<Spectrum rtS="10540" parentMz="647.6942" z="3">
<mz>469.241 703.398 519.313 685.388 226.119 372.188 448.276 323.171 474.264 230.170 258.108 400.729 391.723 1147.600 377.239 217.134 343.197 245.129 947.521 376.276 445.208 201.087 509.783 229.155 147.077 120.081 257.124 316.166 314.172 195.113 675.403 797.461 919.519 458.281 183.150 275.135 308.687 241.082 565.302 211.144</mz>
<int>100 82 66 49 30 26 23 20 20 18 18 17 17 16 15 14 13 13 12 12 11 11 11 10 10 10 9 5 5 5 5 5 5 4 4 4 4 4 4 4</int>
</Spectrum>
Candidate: (tmt)-FAAPSPFAELVLPPQQ (99%)
PTMs: a TMT 6/10/11-plex tag on the N-terminus | Elemental formula: C90[13C]4H142N19[15N]O24 | Monoisotopic mass: 1940.0610 Da | Precursor error: -0.1 ppm | Share of listed intensity explained: 84% | Source protein: Thymidine phosphorylase (TYMP, P19971) | Protein positions: 467-482 | Observed mass: 1940.061 Da | Cleavage: one end was not made by the enzyme | Stretches of unproven order: P4-S5, P6-F7, A8-E9, L10-L12
Fragment matches:
120.081,Imm-F
147.077,y1
183.150,internal-LP-CO
195.113,internal-PP
201.087,internal-AE
211.144,internal-LP
217.134,internal-PF-CO
226.119,internal-PQ
230.170,cleaved tag
245.129,internal-PF
257.124,y2-H2O
258.108,y2-NH3
275.135,y2
314.172,internal-AEL
316.166,internal-PFA
323.171,internal-PPQ
372.188,y3
377.239,b1
445.208,internal-PFAE
448.276,b2
469.241,y4
519.313,b3
565.302,y5-NH3
675.403,a5
685.388,b5-H2O
703.398,b5
919.519,a7
947.521,b7
1147.600,b9

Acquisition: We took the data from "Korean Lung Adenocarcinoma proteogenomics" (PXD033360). Material from Homo sapiens was analysed. Sample conditions: material: lung tissue; clinical group: never-smoker lung adenocarcinoma without EGFR or ALK alteration; extract: tryptic peptides, high-pH reversed-phase fraction, global proteome; fraction: 12. The digestion used trypsin. Instrument used: Q Exactive. Fragmentation used: HCD.